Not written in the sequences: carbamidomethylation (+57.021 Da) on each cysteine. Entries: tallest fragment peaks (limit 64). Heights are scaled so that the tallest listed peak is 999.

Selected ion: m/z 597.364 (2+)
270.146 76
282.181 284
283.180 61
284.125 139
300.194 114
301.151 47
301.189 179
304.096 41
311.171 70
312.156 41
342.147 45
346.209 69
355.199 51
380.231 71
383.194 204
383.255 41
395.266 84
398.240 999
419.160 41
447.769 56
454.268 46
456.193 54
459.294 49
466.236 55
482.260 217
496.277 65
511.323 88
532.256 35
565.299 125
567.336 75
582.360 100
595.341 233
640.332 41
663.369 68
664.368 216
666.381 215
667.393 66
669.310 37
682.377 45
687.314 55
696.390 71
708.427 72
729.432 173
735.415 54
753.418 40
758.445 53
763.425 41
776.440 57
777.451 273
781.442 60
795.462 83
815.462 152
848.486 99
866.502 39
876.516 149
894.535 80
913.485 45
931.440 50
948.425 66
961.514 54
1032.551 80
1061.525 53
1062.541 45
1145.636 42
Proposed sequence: LVSIPADVVLAP - leaning
Neutral mass: 1192.713 Da
Labelled peaks: 282.181: b3-18, 777.451: b8-18, 595.341: y6-18, 482.260: internal-PADVV, 666.381: y7-18, 383.194: internal-PADV, 876.516: b9-18, 284.125: internal-PAD, 300.194: b3, 395.266: b4-18, 795.462: b8, 894.535: b9, 696.390: b7, 781.442: y8, 763.425: y8-18

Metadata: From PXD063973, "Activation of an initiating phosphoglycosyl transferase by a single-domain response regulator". Material from Myxococcus xanthus DK 1622 was analysed. Experimental condition: strain: DK1622 background; material: cells. Protein digestion was performed with trypsin. For these measurements the instrument was Orbitrap Exploris 480 and fragmentation was done by HCD.